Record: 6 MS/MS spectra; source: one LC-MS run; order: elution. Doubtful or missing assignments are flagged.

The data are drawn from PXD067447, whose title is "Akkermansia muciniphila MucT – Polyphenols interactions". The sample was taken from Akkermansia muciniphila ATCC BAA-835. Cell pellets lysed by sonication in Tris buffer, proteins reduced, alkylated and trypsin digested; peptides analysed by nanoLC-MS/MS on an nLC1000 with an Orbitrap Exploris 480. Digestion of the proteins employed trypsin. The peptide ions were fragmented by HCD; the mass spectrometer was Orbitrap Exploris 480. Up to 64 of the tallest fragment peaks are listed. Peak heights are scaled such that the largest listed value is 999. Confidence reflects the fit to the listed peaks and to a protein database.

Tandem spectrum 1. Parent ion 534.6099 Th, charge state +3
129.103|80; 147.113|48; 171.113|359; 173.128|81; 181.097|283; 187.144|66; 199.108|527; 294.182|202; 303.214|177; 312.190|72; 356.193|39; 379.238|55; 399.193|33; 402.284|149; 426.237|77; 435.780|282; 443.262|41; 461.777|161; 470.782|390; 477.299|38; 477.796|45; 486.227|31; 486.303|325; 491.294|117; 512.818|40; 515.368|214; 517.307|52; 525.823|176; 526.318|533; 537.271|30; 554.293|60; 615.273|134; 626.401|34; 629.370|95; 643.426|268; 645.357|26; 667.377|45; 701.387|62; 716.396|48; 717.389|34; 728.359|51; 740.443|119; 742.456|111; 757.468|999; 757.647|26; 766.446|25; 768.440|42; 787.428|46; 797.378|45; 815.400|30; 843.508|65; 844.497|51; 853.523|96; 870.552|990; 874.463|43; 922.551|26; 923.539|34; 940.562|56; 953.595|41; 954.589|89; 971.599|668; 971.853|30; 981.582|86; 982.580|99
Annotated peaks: 147.113 is y1 +K | 645.357 is y6 | 716.396 is y7 +A | 787.428 is y8 +A | 874.463 is y9 +S | 486.227 is b4 | 615.273 is b5 +E | 728.359 is b6 +L | 815.400 is b7 +S | 129.103 is y1-H2O | 797.378 is b7-H2O | 399.193 is b7-H2O^2
Sequence: REAEELSAAQEVAAK - fairly confident, 90%
Looks chimeric with: PTINQLVRK, charge 2, m/z 534.83; its peaks: 199.108 is b2 | 303.214 is y2 | 312.190 is b3 | 402.284 is y3 | 426.237 is b4 | 515.368 is y4 | 554.293 is b5 | 643.426 is y5 | 667.377 is b6 | 757.468 is y6 | 766.446 is b7 | 870.552 is y7 | 922.551 is b8 | 971.599 is y8

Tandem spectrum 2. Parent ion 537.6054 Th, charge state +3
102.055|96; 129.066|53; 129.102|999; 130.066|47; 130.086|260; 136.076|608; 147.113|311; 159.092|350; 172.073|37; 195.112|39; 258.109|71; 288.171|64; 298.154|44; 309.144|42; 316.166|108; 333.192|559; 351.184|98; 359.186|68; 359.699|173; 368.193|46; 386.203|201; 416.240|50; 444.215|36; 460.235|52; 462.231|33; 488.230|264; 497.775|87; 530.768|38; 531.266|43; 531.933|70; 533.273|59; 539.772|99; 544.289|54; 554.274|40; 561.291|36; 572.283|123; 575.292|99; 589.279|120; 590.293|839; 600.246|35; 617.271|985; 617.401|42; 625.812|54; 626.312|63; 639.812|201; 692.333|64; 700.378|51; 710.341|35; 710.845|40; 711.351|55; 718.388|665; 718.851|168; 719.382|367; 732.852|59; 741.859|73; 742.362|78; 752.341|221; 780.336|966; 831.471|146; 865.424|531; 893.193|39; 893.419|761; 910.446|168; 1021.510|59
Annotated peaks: 147.113 is y1 +K | 333.192 is y2 +W | 462.231 is y3 +E | 533.273 is y4 +A | 590.293 is y5 +G | 718.388 is y6 +K | 359.699 is y6^2 | 831.471 is y7 +I | 416.240 is y7^2 | 497.775 is y8^2 +Y | 692.333 is y11^2 +MEE | 359.186 is b3 +RAM | 488.230 is b4 +E | 617.271 is b5 +E | 780.336 is b6 +Y | 893.419 is b7 +I | 1021.510 is b8 +K | 539.772 is b9^2 +G | 575.292 is b10^2 +A | 639.812 is b11^2 +E | 732.852 is b12^2 +W | 129.102 is y1-H2O | 130.086 is y1-NH3 | 316.166 is y2-NH3 | 572.283 is y5-H2O | 700.378 is y6-H2O | 351.184 is y6-NH3^2 | 718.851 is y12-H2O^2 | 600.246 is b5-NH3 | 530.768 is b9-H2O^2 | 460.235 is a4 | 589.279 is a5 | 752.341 is a6 | 865.424 is a7 | 531.933 is parent-NH3^3 | 129.066 is internal-GA | 258.109 is internal-GAE | 386.203 is internal-KGAE | 102.055 is imm(E) | 136.076 is imm(Y) | 159.092 is imm(W) | 531.266 is b9-H2O^2 M+1
Sequence: RAMEEYIKGAEWK - confident, 99%

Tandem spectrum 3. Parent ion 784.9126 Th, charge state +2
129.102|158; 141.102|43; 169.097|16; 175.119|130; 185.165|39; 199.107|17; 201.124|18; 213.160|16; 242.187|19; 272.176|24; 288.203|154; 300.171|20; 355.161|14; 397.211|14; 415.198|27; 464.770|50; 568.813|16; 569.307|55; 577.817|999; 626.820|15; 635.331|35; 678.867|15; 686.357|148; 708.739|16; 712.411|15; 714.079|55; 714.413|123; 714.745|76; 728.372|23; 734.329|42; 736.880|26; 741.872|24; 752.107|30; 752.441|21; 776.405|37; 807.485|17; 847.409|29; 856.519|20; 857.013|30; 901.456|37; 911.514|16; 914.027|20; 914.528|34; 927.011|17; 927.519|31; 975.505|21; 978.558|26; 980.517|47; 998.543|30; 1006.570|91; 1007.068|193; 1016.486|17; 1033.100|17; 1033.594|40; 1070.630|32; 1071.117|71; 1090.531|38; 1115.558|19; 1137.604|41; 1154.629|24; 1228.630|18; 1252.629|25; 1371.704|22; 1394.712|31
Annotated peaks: 175.119 is y1 +R | 464.770 is y8^2 | 1154.629 is y10 +PE | 577.817 is y10^2 | 635.331 is y11^2 +D | 728.372 is y12^2 +W | 300.171 is b2 +IW | 415.198 is b3 +D | 1394.712 is b12 | 712.411 is y6-NH3 | 911.514 is y8-NH3 | 1137.604 is y10-NH3 | 568.813 is y10-H2O^2 | 569.307 is y10-NH3^2 | 1252.629 is y11-NH3 | 626.820 is y11-NH3^2 | 272.176 is a2 | 776.405 is parent-NH3^2 | 185.165 is internal-VI-CO | 213.160 is internal-VI | 355.161 is internal-PEQ
Sequence: IWDPEQAAVIRDR - fairly confident, 90%

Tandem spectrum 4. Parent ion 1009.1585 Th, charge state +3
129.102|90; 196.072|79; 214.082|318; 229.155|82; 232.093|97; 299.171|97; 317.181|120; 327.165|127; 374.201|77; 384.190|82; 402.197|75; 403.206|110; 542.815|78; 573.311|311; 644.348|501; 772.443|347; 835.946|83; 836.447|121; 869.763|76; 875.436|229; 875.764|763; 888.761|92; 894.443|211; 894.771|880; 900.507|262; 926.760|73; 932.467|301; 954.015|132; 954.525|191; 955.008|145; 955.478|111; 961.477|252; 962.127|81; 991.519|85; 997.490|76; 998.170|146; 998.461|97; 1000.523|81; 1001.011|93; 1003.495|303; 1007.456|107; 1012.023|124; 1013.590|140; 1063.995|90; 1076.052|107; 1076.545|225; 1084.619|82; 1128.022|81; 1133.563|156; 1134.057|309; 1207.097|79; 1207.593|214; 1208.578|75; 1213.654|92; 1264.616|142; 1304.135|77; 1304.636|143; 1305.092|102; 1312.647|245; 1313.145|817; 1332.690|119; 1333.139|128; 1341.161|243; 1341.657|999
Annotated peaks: 403.206 is y3 +NNR | 573.311 is y5 +GI | 644.348 is y6 +A | 772.443 is y7 +K | 900.507 is y8 +Q | 1013.590 is y9 +L | 1084.619 is y10 +A | 542.815 is y10^2 | 1213.654 is y11 +E | 835.946 is y15^2 | 954.015 is y17^2 +HV | 1076.052 is y19^2 +ED | 1133.563 is y20^2 +D | 1207.097 is y21^2 +F | 1312.647 is y23^2 +PN | 1341.161 is y24^2 +G | 232.093 is b3 +GSS | 402.197 is b5 +LG | 1304.135 is y23-NH3^2 | 214.082 is b3-H2O | 327.165 is b4-H2O | 384.190 is b5-H2O | 374.201 is a5 | 1003.495 is parent-NH3^3 | 836.447 is y15^2 M+1 | 954.525 is y17^2 M+1 | 1076.545 is y19^2 M+1 | 1134.057 is y20^2 M+1 | 1207.593 is y21^2 M+1 | 1304.636 is y23-NH3^2 M+1
Sequence: GSSLGPNFDEDHVKEAEEALQKAGINNR - confident, 99%

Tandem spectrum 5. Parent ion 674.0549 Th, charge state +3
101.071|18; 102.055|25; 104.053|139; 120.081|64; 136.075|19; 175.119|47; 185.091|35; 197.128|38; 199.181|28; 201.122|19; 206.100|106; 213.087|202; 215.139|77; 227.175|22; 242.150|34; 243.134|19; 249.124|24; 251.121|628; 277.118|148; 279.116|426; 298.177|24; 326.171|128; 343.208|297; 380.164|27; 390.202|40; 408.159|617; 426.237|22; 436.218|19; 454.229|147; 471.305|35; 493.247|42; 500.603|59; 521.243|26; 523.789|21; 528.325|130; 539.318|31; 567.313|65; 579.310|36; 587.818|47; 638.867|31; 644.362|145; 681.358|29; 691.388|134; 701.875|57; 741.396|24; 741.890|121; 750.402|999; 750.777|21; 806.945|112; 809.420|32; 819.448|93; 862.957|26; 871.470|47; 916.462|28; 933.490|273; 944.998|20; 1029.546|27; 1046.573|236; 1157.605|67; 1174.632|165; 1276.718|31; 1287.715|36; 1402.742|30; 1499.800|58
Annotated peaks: 1276.718 is y11 | 638.867 is y11^2 | 227.175 is b2 +LL | 199.181 is a2 | 136.075 is imm(Y)
Sequence: LLSPYVAPYDATSIRLLK - tentative, 60%
Looks chimeric with: MFEIPDIQLNQYGKPAR, charge 3, m/z 674.02; its peaks: 175.119 is y1 | 279.116 is b2 | 343.208 is y3 | 408.159 is b3 | 471.305 is y4 | 521.243 is b4 | 528.325 is y5 | 691.388 is y6 | 819.448 is y7 | 933.490 is y8 | 1046.573 is y9 | 1174.632 is y10 | 1287.715 is y11 | 1402.742 is y12 | 1499.800 is y13

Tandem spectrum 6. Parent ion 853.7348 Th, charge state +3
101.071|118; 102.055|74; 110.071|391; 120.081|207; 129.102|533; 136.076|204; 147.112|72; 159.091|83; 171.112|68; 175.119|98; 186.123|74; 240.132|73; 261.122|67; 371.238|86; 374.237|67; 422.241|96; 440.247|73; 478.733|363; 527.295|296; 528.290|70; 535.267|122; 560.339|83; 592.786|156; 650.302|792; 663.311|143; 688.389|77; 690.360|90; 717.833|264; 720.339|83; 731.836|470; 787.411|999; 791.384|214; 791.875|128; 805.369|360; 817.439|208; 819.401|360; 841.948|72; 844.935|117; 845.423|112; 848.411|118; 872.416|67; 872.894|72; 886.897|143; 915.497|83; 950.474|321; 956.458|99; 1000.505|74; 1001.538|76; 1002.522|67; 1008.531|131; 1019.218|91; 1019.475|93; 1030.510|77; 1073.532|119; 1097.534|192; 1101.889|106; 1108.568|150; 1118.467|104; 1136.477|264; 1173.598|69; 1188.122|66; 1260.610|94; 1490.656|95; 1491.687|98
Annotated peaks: 175.119 is y1 +R | 527.295 is y5 | 690.360 is y6 +Y | 787.411 is y7 +P | 950.474 is y8 +Y | 1097.534 is y9 +F | 1260.610 is y10 +Y | 1490.656 is y12 +DD | 663.311 is b5 | 720.339 is b6 +G | 819.401 is b7 +V | 956.458 is b8 +H | 478.733 is b8^2 | 535.267 is b9^2 +L | 592.786 is b10^2 +D | 650.302 is b11^2 +D | 731.836 is b12^2 +Y | 805.369 is b13^2 +F | 886.897 is b14^2 +Y | 261.122 is internal-YP | 110.071 is imm(H) | 120.081 is imm(F) | 136.076 is imm(Y)
Sequence: RYDIDGVHLDDYFYPYPTPGR - confident, 99%